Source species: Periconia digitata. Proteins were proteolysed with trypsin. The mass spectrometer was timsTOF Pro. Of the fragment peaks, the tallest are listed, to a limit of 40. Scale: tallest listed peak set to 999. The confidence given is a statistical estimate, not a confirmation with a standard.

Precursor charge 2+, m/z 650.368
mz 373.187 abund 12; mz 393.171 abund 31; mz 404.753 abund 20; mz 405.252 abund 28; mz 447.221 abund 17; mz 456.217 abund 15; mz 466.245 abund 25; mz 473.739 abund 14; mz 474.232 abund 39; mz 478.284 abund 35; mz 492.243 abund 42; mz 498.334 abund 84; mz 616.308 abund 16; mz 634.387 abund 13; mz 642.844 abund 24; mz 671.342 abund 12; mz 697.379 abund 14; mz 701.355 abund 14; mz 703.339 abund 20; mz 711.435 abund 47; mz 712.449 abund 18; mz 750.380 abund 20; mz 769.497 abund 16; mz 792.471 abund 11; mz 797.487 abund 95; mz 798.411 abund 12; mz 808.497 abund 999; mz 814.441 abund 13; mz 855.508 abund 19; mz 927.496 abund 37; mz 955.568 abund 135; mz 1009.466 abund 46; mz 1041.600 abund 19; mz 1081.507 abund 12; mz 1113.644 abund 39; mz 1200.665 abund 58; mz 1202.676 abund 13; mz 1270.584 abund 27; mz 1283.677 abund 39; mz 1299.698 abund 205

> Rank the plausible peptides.
VSSAFPNVPILR
Reliability: near certain

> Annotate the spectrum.
y_4 498.33; y_7 808.50; y_7++ 404.75; y_8 955.57; y_8++ 478.28; y_10 1113.64; y_11 1200.67; b_5 492.24; b_7 703.34; b_5-H2O 474.23; int SSAF 393.17; int PNVPIL 634.39

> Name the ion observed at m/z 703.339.
m/z 703.339 is identified as b_7, representing the first 7 residues (VSSAFPN), charge 1+.